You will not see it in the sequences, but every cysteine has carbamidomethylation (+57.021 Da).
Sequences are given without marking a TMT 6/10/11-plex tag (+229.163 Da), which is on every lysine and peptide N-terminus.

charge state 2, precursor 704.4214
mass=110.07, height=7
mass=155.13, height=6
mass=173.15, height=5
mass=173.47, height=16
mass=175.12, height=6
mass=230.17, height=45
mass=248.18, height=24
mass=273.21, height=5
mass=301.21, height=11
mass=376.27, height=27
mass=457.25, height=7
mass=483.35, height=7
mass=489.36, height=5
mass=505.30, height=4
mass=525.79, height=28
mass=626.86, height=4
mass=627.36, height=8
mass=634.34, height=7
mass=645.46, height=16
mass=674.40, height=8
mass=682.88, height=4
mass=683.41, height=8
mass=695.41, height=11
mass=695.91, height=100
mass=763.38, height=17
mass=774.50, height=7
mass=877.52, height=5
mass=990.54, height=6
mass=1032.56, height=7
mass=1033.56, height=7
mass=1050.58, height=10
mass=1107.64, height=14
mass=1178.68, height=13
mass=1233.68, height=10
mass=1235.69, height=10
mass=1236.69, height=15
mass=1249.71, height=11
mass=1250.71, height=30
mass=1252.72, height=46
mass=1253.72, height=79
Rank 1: AGFEELRK (prob. 0.99)
Chemical formula: C58[13C]8H108N14[15N]2O17; Calculated monoisotopic mass: 1406.8287 Da; Precursor error: -0.4 ppm; Bond coverage: 5 of 7; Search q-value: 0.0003; Protein match: acetylornithine transaminase (CTHT_0015760, G0S227); Protein's organism: Chaetomium thermophilum; Observed mass: 1406.828 Da; Order not fixed by the main ion series: G2-F3, L6-R7
Assignments:
230.17 tag ion
273.21 a1
301.21 b1
376.27 y1
505.30 b3
634.34 b4
645.46 y3
695.41 precursor-H2O^2+
695.91 precursor-NH3^2+
763.38 b5
774.50 y4
1032.56 b7
1033.56 b7 isotope
1107.64 y7

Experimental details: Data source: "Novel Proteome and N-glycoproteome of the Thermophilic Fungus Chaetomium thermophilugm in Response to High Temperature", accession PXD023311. Sample origin: Thermochaetoides thermophila. Recorded for this sample: strain: CGMCC 3.17990; material: mycelium; medium: CCM medium; time: 3 days growth; temperature: 30, 50 and 55 °C mixed in one TMT set; fraction: 7. Cleaved with trypsin. Spectra were acquired by HCD fragmentation; the instrument was Q Exactive Plus.